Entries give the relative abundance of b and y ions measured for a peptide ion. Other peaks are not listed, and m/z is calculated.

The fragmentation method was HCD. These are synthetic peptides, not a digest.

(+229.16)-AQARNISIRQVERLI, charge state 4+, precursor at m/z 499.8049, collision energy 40
132.102|0.11[y(1)] 245.186|0.04[y(2)] 301.207|0.15[b(1)] 328.706|0.11[b(4)^2] 385.727|0.18[b(5)^2] 401.287|0.09[y(3)]
413.921|0.15[b(9)^3] 429.266|0.23[b(2)] 442.269|0.12[b(6)^2] 447.605|0.04[y(11)^3] 456.607|0.05[b(10)^3] 457.283|0.09[y(7)^2]
485.785|0.45[b(7)^2] 489.630|0.03[b(11)^3] 500.303|1.00[b(3)] 513.825|0.05[y(8)^2] 523.318|0.11[y(13)^3] 530.330|0.14[y(4)]
532.644|0.23[b(12)^3] 542.327|0.09[b(8)^2] 557.341|0.27[y(9)^2] 613.883|0.12[y(10)^2] 620.378|0.07[b(9)^2] 629.398|0.11[y(5)]
670.904|0.15[y(11)^2] 757.457|0.11[y(6)] 798.463|0.04[b(12)^2]

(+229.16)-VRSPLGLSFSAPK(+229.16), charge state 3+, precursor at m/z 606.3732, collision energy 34
237.168|0.31[y(2)^2] 243.174|0.03[b(2)^2] 272.686|0.06[y(3)^2] 286.690|0.03[b(3)^2] 316.202|0.04[y(4)^2] 376.276|0.14[y(1)]
391.758|0.03[b(5)^2] 420.269|0.07[b(6)^2] 473.328|1.00[y(2)] 476.811|0.17[b(7)^2] 485.340|0.02[b(2)] 520.327|0.34[b(8)^2]
544.366|0.19[y(3)] 593.861|0.27[b(9)^2] 623.374|0.08[y(10)^2] 631.398|0.29[y(4)] 637.377|0.39[b(10)^2] 672.896|0.24[b(11)^2]
778.466|0.06[y(5)] 839.530|0.03[b(6)] 865.498|0.05[y(6)] 952.614|0.02[b(7)] 1039.646|0.03[b(8)] 1344.784|0.01[b(11)]

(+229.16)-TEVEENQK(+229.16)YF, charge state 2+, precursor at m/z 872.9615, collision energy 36
329.150|0.02[y(2)] 331.218|0.34[b(1)] 460.260|1.00[b(2)] 529.279|0.03[y(6)^2] 559.329|0.47[b(3)] 686.407|0.45[y(3)]
688.371|0.64[b(4)] 708.890|0.68[b(8)^2] 790.422|0.32[b(9)^2] 814.466|0.20[y(4)] 817.414|0.48[b(5)] 928.509|0.29[y(5)]
931.457|0.45[b(6)] 1057.552|0.29[y(6)] 1059.516|0.41[b(7)] 1186.594|0.28[y(7)] 1285.663|0.21[y(8)] 1414.705|0.17[y(9)]

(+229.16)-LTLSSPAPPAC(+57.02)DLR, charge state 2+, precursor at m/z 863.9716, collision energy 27
175.119|0.11[y(1)] 288.203|1.00[y(2)] 343.254|0.35[b(1)] 403.230|0.02[y(3)] 444.302|0.19[b(2)] 557.386|0.22[b(3)]
563.261|0.02[y(4)] 644.418|0.24[b(4)] 731.450|0.33[b(5)] 828.403|0.27[y(7)] 899.540|0.38[b(7)] 996.493|0.34[y(9)]
1083.525|0.12[y(10)] 1164.683|0.02[b(10)] 1170.557|0.16[y(11)] 1283.641|0.07[y(12)] 1384.689|0.13[y(13)] 1439.740|0.20[b(12)]

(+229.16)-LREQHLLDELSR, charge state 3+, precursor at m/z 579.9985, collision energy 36
175.119|0.47[y(1)] 250.181|0.07[b(2)^2] 262.151|0.05[y(2)] 314.703|0.08[b(3)^2] 343.254|0.04[b(1)] 375.235|0.22[y(3)]
378.732|0.11[b(4)^2] 447.261|0.46[b(5)^2] 491.769|0.05[y(8)^2] 499.355|0.02[b(2)] 503.803|0.32[b(6)^2] 504.278|0.64[y(4)]
560.345|0.23[b(7)^2] 617.859|1.00[b(8)^2] 619.305|0.35[y(5)] 620.320|0.11[y(10)^2] 628.398|0.08[b(3)] 682.380|0.62[b(9)^2]
698.371|0.04[y(11)^2] 732.389|0.66[y(6)] 738.922|0.16[b(10)^2] 756.457|0.09[b(4)] 782.438|0.26[b(11)^2] 845.473|0.43[y(7)]
893.515|0.08[b(5)] 982.532|0.13[y(8)] 1006.600|0.02[b(6)] 1110.590|0.04[y(9)] 1239.633|0.04[y(10)]

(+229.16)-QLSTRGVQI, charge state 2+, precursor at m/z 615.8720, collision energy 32
132.102|0.05[y(1)] 260.160|0.24[y(2)] 358.229|0.67[b(1)] 359.229|0.10[y(3)] 408.250|0.43[b(5)^2] 436.761|0.10[b(6)^2]
471.313|0.24[b(2)] 486.295|0.19[b(7)^2] 550.325|1.00[b(8)^2] 558.345|0.14[b(3)] 572.352|0.05[y(5)] 659.393|0.14[b(4)]
673.399|0.05[y(6)] 760.431|0.33[y(7)] 873.515|0.57[y(8)] 971.584|0.05[b(7)]

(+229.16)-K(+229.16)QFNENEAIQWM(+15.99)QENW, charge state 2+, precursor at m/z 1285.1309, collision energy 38
205.097|0.04[y(1)] 319.140|0.06[y(2)] 576.241|0.02[y(4)] 587.428|0.27[b(1)] 710.385|1.00[b(8)^2] 715.487|0.17[b(2)]
723.277|0.01[y(5)] 766.927|0.48[b(9)^2] 830.957|0.42[b(10)^2] 862.555|0.09[b(3)] 923.996|0.03[b(11)^2] 976.598|0.15[b(4)]
997.514|0.01[b(12)^2] 1105.641|0.12[b(5)] 1219.684|0.13[b(6)] 1348.726|0.27[b(7)] 1419.763|0.28[b(8)] 1532.847|0.12[b(9)]
1660.906|0.07[b(10)]

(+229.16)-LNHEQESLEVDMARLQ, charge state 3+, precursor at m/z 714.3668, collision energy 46
147.076|0.19[y(1)] 260.160|0.10[y(2)] 297.682|0.32[b(3)^2] 343.254|0.30[b(1)] 362.203|0.32[b(4)^2] 416.262|0.03[y(3)]
426.232|0.23[b(5)^2] 457.297|1.00[b(2)] 487.299|0.07[y(4)] 490.754|0.09[b(6)^2] 534.270|0.07[b(7)^2] 594.356|0.37[b(3)]
618.339|0.27[y(5)] 723.399|0.18[b(4)] 733.366|0.10[y(6)] 832.435|0.11[y(7)] 851.457|0.03[b(5)] 961.477|0.06[y(8)]
1074.561|0.03[y(9)] 1161.593|0.03[y(10)]